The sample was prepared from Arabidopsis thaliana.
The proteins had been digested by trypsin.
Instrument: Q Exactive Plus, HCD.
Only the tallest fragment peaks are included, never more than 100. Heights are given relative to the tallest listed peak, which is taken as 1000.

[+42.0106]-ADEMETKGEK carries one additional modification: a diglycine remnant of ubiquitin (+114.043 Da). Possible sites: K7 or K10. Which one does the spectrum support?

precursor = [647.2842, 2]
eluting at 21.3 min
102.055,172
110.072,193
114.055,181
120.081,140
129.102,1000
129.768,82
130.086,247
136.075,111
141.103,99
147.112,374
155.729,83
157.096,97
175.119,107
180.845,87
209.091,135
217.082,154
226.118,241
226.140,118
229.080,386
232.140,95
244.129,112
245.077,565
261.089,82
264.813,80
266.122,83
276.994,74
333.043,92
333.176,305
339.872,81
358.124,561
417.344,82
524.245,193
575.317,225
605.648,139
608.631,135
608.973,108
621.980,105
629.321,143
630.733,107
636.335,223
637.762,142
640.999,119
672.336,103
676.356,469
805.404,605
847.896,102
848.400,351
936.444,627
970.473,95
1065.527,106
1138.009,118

Site = K7; peptide = [+42.0106]-ADEMETK[+114.0429]GEK. The fragment evidence, y1+ at 147.112 and y3+ at 333.176, agrees with K7 but not with K10.

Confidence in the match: 99%
Peak identities: 129.102 -> y1-H2O+ | 936.444 -> y7+ | 805.404 -> y6+ | 358.124 -> b3+ | 676.356 -> y5+ | 229.080 -> b2+ | 147.112 -> y1+ | 333.176 -> y3+ | 130.086 -> y1-NH3+ | 575.317 -> y4+ | 524.245 -> y8-H2O++ | 114.055 -> b1+ | 102.055 -> immonium E